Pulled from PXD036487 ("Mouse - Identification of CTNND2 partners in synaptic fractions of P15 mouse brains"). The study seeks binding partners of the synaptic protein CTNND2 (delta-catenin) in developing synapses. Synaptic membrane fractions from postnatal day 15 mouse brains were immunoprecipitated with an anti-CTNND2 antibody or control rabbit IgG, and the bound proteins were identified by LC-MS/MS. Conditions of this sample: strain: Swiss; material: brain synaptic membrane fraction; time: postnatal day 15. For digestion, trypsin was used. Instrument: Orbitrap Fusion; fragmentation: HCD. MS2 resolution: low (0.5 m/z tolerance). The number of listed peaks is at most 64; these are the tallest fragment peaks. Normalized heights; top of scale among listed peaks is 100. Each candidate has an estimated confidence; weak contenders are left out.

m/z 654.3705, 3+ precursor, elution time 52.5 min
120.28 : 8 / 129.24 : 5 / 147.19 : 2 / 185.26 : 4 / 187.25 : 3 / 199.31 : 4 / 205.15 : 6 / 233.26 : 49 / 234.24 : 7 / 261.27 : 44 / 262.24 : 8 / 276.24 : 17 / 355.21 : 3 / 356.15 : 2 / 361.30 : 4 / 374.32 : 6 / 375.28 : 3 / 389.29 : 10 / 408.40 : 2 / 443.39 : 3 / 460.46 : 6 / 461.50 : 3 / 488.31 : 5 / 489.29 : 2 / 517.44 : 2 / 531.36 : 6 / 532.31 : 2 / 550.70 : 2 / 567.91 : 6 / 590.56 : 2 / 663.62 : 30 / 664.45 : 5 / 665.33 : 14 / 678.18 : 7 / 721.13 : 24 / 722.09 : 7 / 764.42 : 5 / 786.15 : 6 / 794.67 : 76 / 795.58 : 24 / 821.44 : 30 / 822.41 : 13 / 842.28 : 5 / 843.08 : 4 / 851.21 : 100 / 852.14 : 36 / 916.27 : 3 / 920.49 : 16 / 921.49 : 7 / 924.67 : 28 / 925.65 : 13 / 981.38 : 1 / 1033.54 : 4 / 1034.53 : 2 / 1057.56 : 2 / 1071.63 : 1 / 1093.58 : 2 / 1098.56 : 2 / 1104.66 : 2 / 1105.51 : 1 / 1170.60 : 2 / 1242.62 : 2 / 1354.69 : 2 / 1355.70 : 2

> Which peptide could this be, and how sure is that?
IFIFDARPSVNAVANKAK (prob. 99%)

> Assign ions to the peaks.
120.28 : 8 imm F / 129.24 : 5 y1-H2O / 147.19 : 2 y1 / 185.26 : 4 ? / 187.25 : 3 ? / 199.31 : 4 ? / 205.15 : 6 ? / 233.26 : 49 a2 / 234.24 : 7 ? / 261.27 : 44 b2 / 262.24 : 8 ? / 276.24 : 17 ? / 355.21 : 3 ? / 356.15 : 2 ? / 361.30 : 4 ? / 374.32 : 6 b3 / 375.28 : 3 ? / 389.29 : 10 ? / 408.40 : 2 y8++ / 443.39 : 3 y4-NH3 / 460.46 : 6 y4 / 461.50 : 3 ? / 488.31 : 5 ? / 489.29 : 2 ? / 517.44 : 2 ? / 531.36 : 6 y5 / 532.31 : 2 y5 13C / 550.70 : 2 ? / 567.91 : 6 y16+++ / 590.56 : 2 ? / 663.62 : 30 y13++ / 664.45 : 5 ? / 665.33 : 14 ? / 678.18 : 7 ? / 721.13 : 24 y14++ / 722.09 : 7 ? / 764.42 : 5 ? / 786.15 : 6 ? / 794.67 : 76 y15++ / 795.58 : 24 ? / 821.44 : 30 ? / 822.41 : 13 ? / 842.28 : 5 ? / 843.08 : 4 ? / 851.21 : 100 y16++ / 852.14 : 36 ? / 916.27 : 3 ? / 920.49 : 16 ? / 921.49 : 7 ? / 924.67 : 28 y17++ / 925.65 : 13 ? / 981.38 : 1 ? / 1033.54 : 4 ? / 1034.53 : 2 ? / 1057.56 : 2 ? / 1071.63 : 1 ? / 1093.58 : 2 ? / 1098.56 : 2 y11 / 1104.66 : 2 ? / 1105.51 : 1 ? / 1170.60 : 2 ? / 1242.62 : 2 ? / 1354.69 : 2 ? / 1355.70 : 2 ?

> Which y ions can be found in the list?
y1, y4, y5, y8, y11, y13, y14, y15, y16 and y17.

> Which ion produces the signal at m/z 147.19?
It is y1 at m/z 147.19: the last residue (K), charge 1+.